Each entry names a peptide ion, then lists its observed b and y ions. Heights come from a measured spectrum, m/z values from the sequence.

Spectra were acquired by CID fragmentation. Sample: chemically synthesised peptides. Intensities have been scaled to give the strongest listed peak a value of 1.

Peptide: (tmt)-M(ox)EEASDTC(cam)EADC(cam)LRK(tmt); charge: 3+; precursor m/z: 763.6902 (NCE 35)
403.249(0.800) [y(4)++]
496.281(0.400) [y(6)++]
691.342(1.000) [y(9)++]
827.890(0.400) [y(12)++]
892.411(0.200) [y(13)++]
908.387(0.400) [b(6)]
957.397(0.200) [b(14)++]

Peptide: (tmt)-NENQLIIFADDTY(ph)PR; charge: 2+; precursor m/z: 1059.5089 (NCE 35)
344.213(0.040) [b(1)]
473.256(0.140) [b(2)]
515.201(0.040) [y(3)]
587.299(0.080) [b(3)]
589.250(0.010) [y(9)++]
616.249(0.660) [y(4)]
645.792(0.020) [y(10)++]
702.334(0.030) [y(11)++]
715.357(0.280) [b(4)]
731.276(0.470) [y(5)]
766.363(0.020) [y(12)++]
823.385(0.030) [y(13)++]
828.441(0.500) [b(5)]
846.303(0.190) [y(6)]
887.906(0.040) [y(14)++]
917.340(0.250) [y(7)]
941.525(1.000) [b(6)]
1064.408(0.040) [y(8)]
1177.493(0.370) [y(9)]
1201.678(0.260) [b(8)]
1272.715(0.150) [b(9)]
1290.577(0.160) [y(10)]
1387.742(0.380) [b(10)]
1403.661(0.070) [y(11)]
1502.769(0.310) [b(11)]
1531.719(0.020) [y(12)]
1603.817(0.020) [b(12)]
1645.762(0.050) [y(13)]
1774.805(0.010) [y(14)]
1846.846(0.030) [b(13)]
1943.899(0.020) [b(14)]

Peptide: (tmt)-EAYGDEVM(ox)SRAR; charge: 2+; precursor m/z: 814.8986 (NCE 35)
636.325(0.200) [y(5)]
735.393(0.100) [y(6)]
765.362(1.000) [b(5)]
864.436(0.400) [y(7)]
894.404(0.100) [b(6)]

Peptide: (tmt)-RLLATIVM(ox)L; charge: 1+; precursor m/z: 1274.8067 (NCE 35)
386.271(0.020) [b(1)]
499.355(0.030) [b(2)]
612.439(0.030) [b(3)]
683.477(0.030) [b(4)]
784.524(0.050) [b(5)]
889.543(0.040) [y(8)]
897.608(0.130) [b(6)]
996.677(0.220) [b(7)]
1143.712(1.000) [b(8)]

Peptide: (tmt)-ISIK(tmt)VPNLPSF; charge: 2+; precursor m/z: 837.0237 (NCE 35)
343.254(0.040) [b(1)]
350.171(0.080) [y(3)]
430.286(0.030) [b(2)]
463.255(0.030) [y(4)]
500.352(0.150) [b(5)++]
543.370(0.030) [b(3)]
548.878(0.010) [b(6)++]
605.900(0.370) [b(7)++]
662.442(1.000) [b(8)++]
674.351(0.120) [y(6)]
710.968(0.050) [b(9)++]
754.484(0.100) [b(10)++]
773.419(0.040) [y(7)]
900.628(0.130) [b(4)]
999.697(0.330) [b(5)]
1130.677(0.050) [y(8)]
1210.792(0.040) [b(7)]
1243.761(0.010) [y(9)]
1323.876(0.110) [b(8)]
1330.793(0.070) [y(10)]

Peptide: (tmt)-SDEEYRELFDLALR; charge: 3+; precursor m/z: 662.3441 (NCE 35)
288.203(0.022) [y(2)]
317.202(0.034) [b(1)]
359.240(0.034) [y(3)]
432.229(0.371) [b(2)]
472.324(0.708) [y(4)]
505.243(0.135) [b(6)++]
561.272(0.292) [b(3)]
566.827(0.022) [y(9)++]
569.764(0.090) [b(7)++]
587.351(0.067) [y(5)]
626.306(0.045) [b(8)++]
648.359(1.000) [y(10)++]
690.314(0.764) [b(4)]
699.841(0.056) [b(9)++]
712.880(0.247) [y(11)++]
734.420(0.124) [y(6)]
757.354(0.719) [b(10)++]
777.402(0.596) [y(12)++]
813.896(0.191) [b(11)++]
834.915(0.022) [y(13)++]
847.504(0.079) [y(7)]
849.415(0.540) [b(12)++]
853.378(0.067) [b(5)]
905.957(0.393) [b(13)++]
976.546(0.079) [y(8)]

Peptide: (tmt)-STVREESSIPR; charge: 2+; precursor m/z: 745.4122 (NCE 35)
272.172(0.217) [y(2)]
317.202(0.087) [b(1)]
344.685(0.043) [y(6)++]
385.256(0.065) [y(3)]
401.735(0.022) [b(5)++]
418.250(0.065) [b(2)]
466.256(0.065) [b(6)++]
472.288(0.087) [y(4)]
487.257(0.043) [y(8)++]
509.772(0.043) [b(7)++]
517.318(0.109) [b(3)]
536.791(0.065) [y(9)++]
553.288(0.217) [b(8)++]
559.320(1.000) [y(5)]
587.315(0.087) [y(10)++]
609.830(0.370) [b(9)++]
658.356(0.717) [b(10)++]
673.419(0.196) [b(4)]
688.362(0.413) [y(6)]
802.462(0.283) [b(5)]
817.405(0.261) [y(7)]
931.505(0.761) [b(6)]
973.506(0.043) [y(8)]
1018.537(0.065) [b(7)]
1072.575(0.022) [y(9)]
1105.569(0.174) [b(8)]
1173.622(0.043) [y(10)]
1218.653(0.543) [b(9)]
1315.706(0.283) [b(10)]

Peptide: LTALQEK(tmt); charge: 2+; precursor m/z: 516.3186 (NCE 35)
215.139(0.050) [b(2)]
286.176(0.150) [b(3)]
373.734(0.100) [y(4)++]
376.276(0.640) [y(1)]
399.260(0.260) [b(4)]
409.253(0.290) [y(5)++]
459.777(0.150) [y(6)++]
505.318(1.000) [y(2)]
527.319(0.150) [b(5)]
633.377(0.900) [y(3)]
656.361(0.180) [b(6)]
746.461(0.180) [y(4)]
817.498(0.140) [y(5)]